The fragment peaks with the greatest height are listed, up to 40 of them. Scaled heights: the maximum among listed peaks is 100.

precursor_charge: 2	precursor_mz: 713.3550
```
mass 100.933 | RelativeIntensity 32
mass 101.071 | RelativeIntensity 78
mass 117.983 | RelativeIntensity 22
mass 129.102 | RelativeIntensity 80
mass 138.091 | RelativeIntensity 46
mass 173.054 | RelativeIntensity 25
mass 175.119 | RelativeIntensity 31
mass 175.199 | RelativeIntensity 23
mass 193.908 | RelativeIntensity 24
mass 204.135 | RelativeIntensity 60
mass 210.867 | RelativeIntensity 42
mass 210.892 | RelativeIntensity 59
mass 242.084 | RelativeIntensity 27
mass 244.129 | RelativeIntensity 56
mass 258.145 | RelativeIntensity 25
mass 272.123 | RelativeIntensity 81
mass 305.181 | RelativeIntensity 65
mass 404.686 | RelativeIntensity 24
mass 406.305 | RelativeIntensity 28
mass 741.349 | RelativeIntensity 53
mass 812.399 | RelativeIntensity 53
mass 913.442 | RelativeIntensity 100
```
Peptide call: DGVQLTAGTFMTGK
Confidence: near certain
Chemical formula: C61H100N16O21S | Error: -1.1 ppm | Bonds covered: 7 of 13 | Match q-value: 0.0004 | Protein: PTS system glucose-specific EIICBA component (ptsG, P20166) | Protein positions: 274-287 | Protein's organism: Bacillus subtilis | Observed mass: 1424.695 Da | Order taken from the database: D1-G2, Q4-L5, G8-M11, G13-K14
Fragment ions:
- imm Q, 101.071
- y1-H2O, 129.102
- b2, 173.054
- y2, 204.135
- a3, 244.129
- b3, 272.123
- y3, 305.181
- y7, 741.349
- y8, 812.399
- y9, 913.442

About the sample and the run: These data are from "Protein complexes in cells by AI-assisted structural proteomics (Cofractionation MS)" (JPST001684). The sample derives from Bacillus subtilis subsp. subtilis str. 168. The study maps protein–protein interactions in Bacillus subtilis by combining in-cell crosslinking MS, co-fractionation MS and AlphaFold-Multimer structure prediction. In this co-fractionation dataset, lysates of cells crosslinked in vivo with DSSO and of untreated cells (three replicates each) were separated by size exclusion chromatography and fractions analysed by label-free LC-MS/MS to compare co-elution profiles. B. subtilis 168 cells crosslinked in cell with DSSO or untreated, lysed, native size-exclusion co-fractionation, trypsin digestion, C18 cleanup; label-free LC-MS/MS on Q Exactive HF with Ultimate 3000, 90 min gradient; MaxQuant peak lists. The sample: strain: 168. enzyme=trypsin.